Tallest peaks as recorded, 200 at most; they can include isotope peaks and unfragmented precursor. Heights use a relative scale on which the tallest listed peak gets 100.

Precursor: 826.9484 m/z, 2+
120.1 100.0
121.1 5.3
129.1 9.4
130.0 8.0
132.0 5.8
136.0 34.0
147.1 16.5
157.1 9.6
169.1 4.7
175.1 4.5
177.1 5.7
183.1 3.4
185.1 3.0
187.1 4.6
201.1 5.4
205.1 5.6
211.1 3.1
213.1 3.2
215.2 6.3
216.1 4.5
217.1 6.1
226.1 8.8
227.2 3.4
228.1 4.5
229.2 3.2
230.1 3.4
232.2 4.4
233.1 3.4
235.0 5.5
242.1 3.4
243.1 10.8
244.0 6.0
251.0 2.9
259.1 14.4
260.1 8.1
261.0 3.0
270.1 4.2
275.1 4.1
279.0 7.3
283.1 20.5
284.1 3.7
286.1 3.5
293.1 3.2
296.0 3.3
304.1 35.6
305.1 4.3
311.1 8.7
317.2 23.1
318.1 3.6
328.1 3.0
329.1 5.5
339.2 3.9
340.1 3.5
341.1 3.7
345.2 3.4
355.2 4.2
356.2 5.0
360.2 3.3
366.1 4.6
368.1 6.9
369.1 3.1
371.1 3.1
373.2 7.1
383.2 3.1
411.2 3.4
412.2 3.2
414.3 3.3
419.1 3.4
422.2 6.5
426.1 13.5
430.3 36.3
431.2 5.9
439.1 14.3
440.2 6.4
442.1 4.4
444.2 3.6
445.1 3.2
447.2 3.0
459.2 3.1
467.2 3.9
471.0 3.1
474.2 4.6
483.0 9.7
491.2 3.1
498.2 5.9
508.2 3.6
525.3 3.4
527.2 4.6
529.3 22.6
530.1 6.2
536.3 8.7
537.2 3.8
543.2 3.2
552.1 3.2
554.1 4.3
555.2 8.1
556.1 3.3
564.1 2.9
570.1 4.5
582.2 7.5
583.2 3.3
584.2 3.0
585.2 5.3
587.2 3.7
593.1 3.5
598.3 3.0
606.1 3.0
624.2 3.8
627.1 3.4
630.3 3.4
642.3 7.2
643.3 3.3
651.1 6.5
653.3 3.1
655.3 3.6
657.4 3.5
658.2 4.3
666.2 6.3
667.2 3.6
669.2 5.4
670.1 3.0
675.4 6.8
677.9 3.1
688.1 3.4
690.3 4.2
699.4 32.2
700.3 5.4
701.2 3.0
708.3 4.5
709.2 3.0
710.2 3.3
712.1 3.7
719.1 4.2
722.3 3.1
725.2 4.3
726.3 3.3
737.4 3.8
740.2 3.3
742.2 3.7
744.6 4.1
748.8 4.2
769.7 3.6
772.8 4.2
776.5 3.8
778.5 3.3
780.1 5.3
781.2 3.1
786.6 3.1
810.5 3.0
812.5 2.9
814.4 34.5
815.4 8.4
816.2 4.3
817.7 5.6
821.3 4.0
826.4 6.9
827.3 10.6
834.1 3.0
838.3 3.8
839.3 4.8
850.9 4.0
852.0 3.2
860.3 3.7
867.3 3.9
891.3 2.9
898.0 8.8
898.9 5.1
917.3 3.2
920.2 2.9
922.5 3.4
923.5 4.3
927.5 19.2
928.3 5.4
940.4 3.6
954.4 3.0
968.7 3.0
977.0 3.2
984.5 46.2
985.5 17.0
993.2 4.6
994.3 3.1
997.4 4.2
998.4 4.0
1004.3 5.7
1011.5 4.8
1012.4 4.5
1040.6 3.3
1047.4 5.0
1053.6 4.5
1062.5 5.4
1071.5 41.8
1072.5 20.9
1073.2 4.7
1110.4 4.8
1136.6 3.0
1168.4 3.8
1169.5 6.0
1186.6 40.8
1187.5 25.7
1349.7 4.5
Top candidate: VGFYDSGLDGIVLGIK
Probability: 0.99
Could also be: none
Mods: none
Molecular formula: C77H121N17O23
Theoretical neutral mass: 1651.8821 Da
Precursor mass error: +0.1 ppm
Bond coverage: 14 of 15
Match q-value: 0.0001
Source protein: RNA polymerase I subunit F (Polr1F, Q9VM72)
Taxon: Drosophila melanogaster
Residues whose order the peaks leave open: V1-G2
Peak labels:
120.1 → immonium F
129.1 → a2 or y1-H2O
136.0 → immonium Y
147.1 → y1
157.1 → b2
242.1 → y2-H2O
243.1 → y2-NH3
260.1 → y2
286.1 → b3-H2O
304.1 → b3
317.2 → y3
430.3 → y4
431.2 → y4 iso1
439.1 → a4
467.2 → b4
529.3 → y5
530.1 → y5 iso1
536.3 → y11^2+
582.2 → b5
583.2 → b5 iso1
642.3 → y6
643.3 → y6 iso1
651.1 → b6-H2O
669.2 → b6
670.1 → b6 iso1
699.4 → y7
700.3 → y7 iso1
814.4 → y8
815.4 → y8 iso1
821.3 → b8-H2O
839.3 → b8
927.5 → y9
928.3 → y9 iso1
954.4 → b9
984.5 → y10
985.5 → y10 iso1
1071.5 → y11
1072.5 → y11 iso1
1186.6 → y12
1187.5 → y12 iso1
1349.7 → y13

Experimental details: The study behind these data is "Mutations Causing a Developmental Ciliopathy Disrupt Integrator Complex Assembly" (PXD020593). The study's record names Drosophila melanogaster and Homo sapiens. Protease: trypsin. The mass spectrometer used for acquisition was Orbitrap Fusion. The fragment scans are low resolution (about ±0.5 m/z).